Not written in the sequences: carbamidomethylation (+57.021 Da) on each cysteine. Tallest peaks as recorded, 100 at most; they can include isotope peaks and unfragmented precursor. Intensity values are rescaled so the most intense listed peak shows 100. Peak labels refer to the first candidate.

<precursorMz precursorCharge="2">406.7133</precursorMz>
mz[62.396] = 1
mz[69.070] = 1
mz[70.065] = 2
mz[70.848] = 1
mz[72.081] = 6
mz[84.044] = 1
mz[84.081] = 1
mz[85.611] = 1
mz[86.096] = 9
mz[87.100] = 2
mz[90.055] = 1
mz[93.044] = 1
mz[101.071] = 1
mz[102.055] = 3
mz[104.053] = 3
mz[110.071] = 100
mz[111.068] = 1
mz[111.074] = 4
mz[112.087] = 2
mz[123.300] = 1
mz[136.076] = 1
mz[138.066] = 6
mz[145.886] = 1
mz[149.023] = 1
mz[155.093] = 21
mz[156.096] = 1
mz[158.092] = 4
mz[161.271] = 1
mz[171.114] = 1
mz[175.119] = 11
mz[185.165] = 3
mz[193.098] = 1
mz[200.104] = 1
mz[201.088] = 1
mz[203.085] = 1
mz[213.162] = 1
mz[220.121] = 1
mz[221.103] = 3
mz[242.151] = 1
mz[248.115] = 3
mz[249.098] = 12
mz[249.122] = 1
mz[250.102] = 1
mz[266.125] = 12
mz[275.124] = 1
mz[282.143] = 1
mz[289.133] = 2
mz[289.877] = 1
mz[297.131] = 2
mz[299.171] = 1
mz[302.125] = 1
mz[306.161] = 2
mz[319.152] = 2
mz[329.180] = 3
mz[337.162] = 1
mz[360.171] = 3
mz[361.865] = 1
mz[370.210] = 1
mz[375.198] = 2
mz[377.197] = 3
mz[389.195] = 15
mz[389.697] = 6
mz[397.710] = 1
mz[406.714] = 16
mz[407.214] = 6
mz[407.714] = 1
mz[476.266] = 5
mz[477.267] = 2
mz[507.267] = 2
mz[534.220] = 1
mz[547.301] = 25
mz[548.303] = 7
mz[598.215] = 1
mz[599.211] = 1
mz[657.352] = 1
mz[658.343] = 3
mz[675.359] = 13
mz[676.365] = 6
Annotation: 175.119 y1 +R; 306.161 y2 +M; 377.197 y3 +A; 476.266 y4 +V; 547.301 y5 +A; 675.359 y6 +Q; 266.125 b2 +HQ; 337.162 b3 +A; 507.267 b5 +VA; 158.092 y1-17; 289.133 y2-17; 360.171 y3-17; 248.115 b2-18; 249.098 b2-17; 319.152 b3-18; 397.710 prec-18^2; 406.714 prec^2; 171.114 internal-AV; 200.104 internal-QA; 203.085 internal-AM; 242.151 internal-AVA; 299.171 internal-QAV; 370.210 internal-QAVA; 72.081 immonium V; 84.044 immonium Q-17; 101.071 immonium Q; 104.053 immonium M; 110.071 immonium H; 112.087 immonium R-17; 111.074 immonium H isotope; 250.102 b2-17 isotope; 407.214 prec^2 isotope; 407.714 prec^2 2nd isotope; 477.267 y4 isotope; 548.303 y5 isotope; 676.365 y6 isotope
Rank 1: HQAVAMR
P(correct): 99%
Modifications: none
Elemental formula: C33H57N13O9S
Theoretical neutral mass: 811.4123 Da
Precursor mass error: -0.3 ppm
Explained intensity: 71%
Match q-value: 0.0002
Order taken from the database: none

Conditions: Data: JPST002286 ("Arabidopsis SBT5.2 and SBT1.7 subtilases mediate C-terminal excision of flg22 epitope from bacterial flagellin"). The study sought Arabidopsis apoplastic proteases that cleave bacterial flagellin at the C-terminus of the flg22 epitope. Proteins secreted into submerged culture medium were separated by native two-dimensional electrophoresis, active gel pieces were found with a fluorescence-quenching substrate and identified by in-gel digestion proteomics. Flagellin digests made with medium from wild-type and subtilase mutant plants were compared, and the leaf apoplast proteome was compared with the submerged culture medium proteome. Sample details: organism: Arabidopsis thaliana; strain: Columbia; material: native 2D gel piece of submerged culture medium; genotype: wild type; medium: B5 liquid medium with 1% sucrose; extract: in-gel Lys-C/trypsin digest. Digestion was done with trypsin. Spectra were recorded on Q Exactive using HCD fragmentation.